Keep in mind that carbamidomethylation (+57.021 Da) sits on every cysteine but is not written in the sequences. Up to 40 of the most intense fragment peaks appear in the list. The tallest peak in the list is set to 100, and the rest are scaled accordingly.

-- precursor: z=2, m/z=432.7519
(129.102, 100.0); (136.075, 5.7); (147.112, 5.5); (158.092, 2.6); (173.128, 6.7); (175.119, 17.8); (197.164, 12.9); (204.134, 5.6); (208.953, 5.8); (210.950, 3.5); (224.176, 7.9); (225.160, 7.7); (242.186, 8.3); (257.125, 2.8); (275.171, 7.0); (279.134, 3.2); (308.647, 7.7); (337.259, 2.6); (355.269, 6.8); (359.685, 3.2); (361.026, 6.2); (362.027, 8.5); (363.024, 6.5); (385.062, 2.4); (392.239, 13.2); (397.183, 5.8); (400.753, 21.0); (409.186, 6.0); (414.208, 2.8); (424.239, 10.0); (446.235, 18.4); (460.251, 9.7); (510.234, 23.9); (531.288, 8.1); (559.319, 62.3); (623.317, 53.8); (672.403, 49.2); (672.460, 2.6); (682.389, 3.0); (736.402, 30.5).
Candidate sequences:
1) KLITSM[+15.9949]R, probability 0.99
Modifications: oxidation on M6 | Theoretical neutral mass: 863.4899 Da | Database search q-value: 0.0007 | Taxon: Homo sapiens | Stretches of unproven order: S5-M6
Peaks accounted for: 559.319 [y5-CH4SO]; 623.317 [y5]; 672.403 [y6-CH4SO]; 736.402 [y6]; 510.234 [y4]; 400.753 [prec-CH4SO^2]; 446.235 [y4-CH4SO]; 175.119 [y1]; 424.239 [prec-NH3^2]; 242.186 [b2]; 224.176 [b2-H2O]; 225.160 [b2-NH3]; 355.269 [b3]; 409.186 [y3]; 337.259 [b3-H2O]; 158.092 [y1-NH3]

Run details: The material is from Homo sapiens. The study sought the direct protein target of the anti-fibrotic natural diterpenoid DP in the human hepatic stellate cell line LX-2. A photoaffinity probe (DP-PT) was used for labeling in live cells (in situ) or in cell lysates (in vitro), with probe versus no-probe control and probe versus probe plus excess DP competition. Recorded for this sample: strain: LX-2; material: hepatic stellate cells (live-cell labeling); comparison: 20 µM DP-PT probe versus 20 µM DP-PT probe plus 100 µM DP. Enzyme used for proteolysis: trypsin. The fragmentation method was HCD, and the measurements were made on Q Exactive.